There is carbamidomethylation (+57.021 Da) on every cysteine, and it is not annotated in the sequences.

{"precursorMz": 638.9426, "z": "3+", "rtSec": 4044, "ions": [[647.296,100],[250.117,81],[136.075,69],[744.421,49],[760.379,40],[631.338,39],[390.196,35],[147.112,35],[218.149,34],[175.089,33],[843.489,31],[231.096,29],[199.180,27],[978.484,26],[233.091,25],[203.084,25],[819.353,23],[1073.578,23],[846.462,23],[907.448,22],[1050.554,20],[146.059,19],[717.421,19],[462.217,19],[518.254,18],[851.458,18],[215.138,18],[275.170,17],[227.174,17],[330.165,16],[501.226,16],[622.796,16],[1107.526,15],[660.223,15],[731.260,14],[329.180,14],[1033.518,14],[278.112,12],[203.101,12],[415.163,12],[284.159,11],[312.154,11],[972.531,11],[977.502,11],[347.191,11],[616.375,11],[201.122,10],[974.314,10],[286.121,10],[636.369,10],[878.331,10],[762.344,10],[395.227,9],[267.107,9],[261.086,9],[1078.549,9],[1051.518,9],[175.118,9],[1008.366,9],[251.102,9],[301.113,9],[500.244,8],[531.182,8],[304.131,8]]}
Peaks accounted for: 136.075 is imm(Y); 147.112 is y1; 201.122 is y2-NH3; 218.149 is y2; 250.117 is a2; 261.086 is b2-NH3; 267.107 is int(HE); 278.112 is b2; 301.113 is int(GQD); 329.180 is y3-H2O; 330.165 is y3-NH3; 347.191 is y3; 462.217 is y4; 531.182 is int(DYDH); 622.796 is y11 2+; 647.296 is y6; 760.379 is y7; 819.353 is y14 2+; 907.448 is y8; 978.484 is y9; 1008.366 is b8; 1107.526 is y10
Candidate sequences: {"NYDYDHEAFLGQDEAK": 0.99}
Formula: C84H115N21O31 | Mass error: -0.4 ppm | Intensity explained: 44% | Bonds covered: 11 of 15 | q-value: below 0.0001 | Protein: Calumenin a (CALU, A0A671UDV4) | Organism: Sparus aurata | Neutral mass: 1913.806 Da
Probable co-eluting peptide: ILAQSQGAITFK, charge 2, m/z 638.87; its peaks: 227.174 is b2; 395.227 is y3; 636.369 is y6; 851.458 is y8; 1050.554 is y10

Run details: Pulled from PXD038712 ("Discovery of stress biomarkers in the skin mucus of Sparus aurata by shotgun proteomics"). The sample originates from Sparus aurata. Sample details: material: skin mucus; treatment: hypoxia. Proteins were proteolysed with trypsin. Analysis was carried out on Q Exactive.